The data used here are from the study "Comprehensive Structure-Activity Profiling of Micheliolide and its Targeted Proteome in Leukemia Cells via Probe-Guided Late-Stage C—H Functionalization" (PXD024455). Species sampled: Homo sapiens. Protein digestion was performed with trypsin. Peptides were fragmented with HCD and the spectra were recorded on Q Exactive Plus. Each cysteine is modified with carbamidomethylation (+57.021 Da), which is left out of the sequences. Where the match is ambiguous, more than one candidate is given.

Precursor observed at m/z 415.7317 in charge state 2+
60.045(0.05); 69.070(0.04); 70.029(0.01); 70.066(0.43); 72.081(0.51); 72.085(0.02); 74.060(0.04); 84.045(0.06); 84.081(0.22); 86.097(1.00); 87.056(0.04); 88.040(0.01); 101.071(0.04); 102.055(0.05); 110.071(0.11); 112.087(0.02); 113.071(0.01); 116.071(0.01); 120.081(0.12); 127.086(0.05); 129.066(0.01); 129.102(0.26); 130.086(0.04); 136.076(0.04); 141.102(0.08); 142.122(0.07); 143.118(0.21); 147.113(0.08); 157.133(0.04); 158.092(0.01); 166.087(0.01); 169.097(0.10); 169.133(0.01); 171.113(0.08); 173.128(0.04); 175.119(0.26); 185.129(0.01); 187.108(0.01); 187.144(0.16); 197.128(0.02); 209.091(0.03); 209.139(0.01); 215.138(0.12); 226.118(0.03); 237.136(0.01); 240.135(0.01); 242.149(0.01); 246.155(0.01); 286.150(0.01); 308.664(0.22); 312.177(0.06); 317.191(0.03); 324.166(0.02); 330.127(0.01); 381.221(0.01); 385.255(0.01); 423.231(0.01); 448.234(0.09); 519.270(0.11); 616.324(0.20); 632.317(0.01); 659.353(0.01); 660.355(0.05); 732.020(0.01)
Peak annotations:
ion	m/z
immonium L/I	86.097
immonium P	70.066
y1	175.119
y6++	308.664
y6	616.324
a2	187.144
b2	215.138
y5	519.270
internal-PA	169.097
y4	448.234
internal-PA-CO	141.102
immonium T	74.060
y3	317.191
immonium R-NH3	112.087
b2-H2O	197.128
y2	246.155
y1-NH3	158.092
Ranking:
1. ITPAMAAR | very strong
Modified residues: none
Elemental formula: C35H63N11O10S
Error: +1.0 ppm
Bond coverage: 6 of 7
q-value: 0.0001
Protein: E3 ubiquitin-protein ligase HUWE1 (HUWE1, Q7Z6Z7)
Stretches of unproven order: I1-T2